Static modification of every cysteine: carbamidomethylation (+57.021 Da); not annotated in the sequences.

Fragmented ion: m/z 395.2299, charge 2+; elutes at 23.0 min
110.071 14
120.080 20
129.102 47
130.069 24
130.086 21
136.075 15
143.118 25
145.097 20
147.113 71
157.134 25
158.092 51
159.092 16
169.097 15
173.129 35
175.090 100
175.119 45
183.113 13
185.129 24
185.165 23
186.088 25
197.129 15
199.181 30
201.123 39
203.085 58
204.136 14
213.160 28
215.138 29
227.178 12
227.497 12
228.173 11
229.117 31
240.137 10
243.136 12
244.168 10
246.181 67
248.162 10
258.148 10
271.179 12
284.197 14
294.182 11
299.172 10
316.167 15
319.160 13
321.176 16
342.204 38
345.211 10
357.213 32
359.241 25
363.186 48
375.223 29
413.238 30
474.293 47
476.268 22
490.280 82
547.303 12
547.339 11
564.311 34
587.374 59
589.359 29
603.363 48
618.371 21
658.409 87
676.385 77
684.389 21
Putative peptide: MAIVEVK
Est. probability: 0.99
Modified residues: none
Formula: C35H64N8O10S
Calculated monoisotopic mass: 788.4466 Da
Precursor error: -1.7 ppm
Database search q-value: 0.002
Protein: Alpha-2-macroglobulin like 1 (A2ML1, F1MB32)
Position in protein: 1368-1374
Measured neutral mass: 788.445 Da
Order not shown by the fragments: none
Explained peaks:
175.09 a2
658.41 y6
147.11 y1
246.18 y2
587.37 y5
203.09 b2
474.29 y4
129.10 y1-18
342.20 internal IVE
357.21 y3-18
413.24 internal AIVE
375.22 y3
130.09 y1-17
316.17 b3
284.20 internal AIV

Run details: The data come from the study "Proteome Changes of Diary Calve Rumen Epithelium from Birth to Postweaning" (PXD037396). Sample source (organism): Bos taurus. Experimental condition: strain: Holstein; material: rumen epithelium. The peptides come from proteins digested with trypsin. Acquisition details: instrument Q Exactive HF, fragmentation HCD.